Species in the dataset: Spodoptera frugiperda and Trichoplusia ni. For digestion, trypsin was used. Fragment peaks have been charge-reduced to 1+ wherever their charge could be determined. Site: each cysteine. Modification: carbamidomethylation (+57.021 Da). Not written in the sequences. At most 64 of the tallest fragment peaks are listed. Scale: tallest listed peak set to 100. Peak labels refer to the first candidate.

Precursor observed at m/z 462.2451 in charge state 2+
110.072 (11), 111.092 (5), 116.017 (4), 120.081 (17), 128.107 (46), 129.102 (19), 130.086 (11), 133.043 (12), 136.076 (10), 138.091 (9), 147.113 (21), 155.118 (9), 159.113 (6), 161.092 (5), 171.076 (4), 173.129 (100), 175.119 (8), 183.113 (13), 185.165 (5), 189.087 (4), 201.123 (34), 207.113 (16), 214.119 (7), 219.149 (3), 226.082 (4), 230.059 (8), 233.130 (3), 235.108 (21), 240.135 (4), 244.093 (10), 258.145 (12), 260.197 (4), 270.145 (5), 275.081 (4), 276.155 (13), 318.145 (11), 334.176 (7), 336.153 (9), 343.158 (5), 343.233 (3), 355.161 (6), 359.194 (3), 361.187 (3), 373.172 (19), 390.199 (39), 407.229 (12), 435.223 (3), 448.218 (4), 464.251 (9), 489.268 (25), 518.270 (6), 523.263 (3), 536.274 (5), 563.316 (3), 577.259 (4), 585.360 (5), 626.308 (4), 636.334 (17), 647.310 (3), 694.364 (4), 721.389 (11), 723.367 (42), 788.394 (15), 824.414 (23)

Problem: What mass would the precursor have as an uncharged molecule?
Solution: By the relation M = (m/z − 1.00728) × 2, M is 922.476 Da.

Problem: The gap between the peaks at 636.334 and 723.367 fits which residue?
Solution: The gap equals 87.033 and corresponds to serine (S), which has a residue mass of 87.032.

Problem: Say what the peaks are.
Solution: 147.11 -> y_1 +K, 276.16 -> y_2 +E, 390.20 -> y_3 +N, 489.27 -> y_4 +V, 636.33 -> y_5 +F, 723.37 -> y_6 +S, 824.41 -> y_7 +T, 201.12 -> b_2 +VT, 435.22 -> b_4 +SF, 129.10 -> y_1-18, 130.09 -> y_1-17, 258.15 -> y_2-18, 373.17 -> y_3-17, 183.11 -> b_2-18, 270.15 -> b_3-18, 173.13 -> a_2, 407.23 -> a_4, 161.09 -> int TS-28, 171.08 -> int TS-18, 189.09 -> int TS, 207.11 -> int SF-28, 214.12 -> int VN, 226.08 -> int NE-18, 235.11 -> int SF, 244.09 -> int NE, 318.15 -> int TSF-18, 334.18 -> int SFV, 336.15 -> int TSF, 361.19 -> int FVN, 448.22 -> int SFVN, 120.08 -> F immonium

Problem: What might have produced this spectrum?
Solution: VTSFVNEK
Reliability: confident

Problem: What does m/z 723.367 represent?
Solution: The peak at m/z 723.367 is the ion y_6, which here means the last 6 residues (SFVNEK), charge 1+.

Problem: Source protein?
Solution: DNA replication licensing factor MCM3 (LOC118269633, A0A2H1WWS3, Spodoptera frugiperda), residues 763 to 770.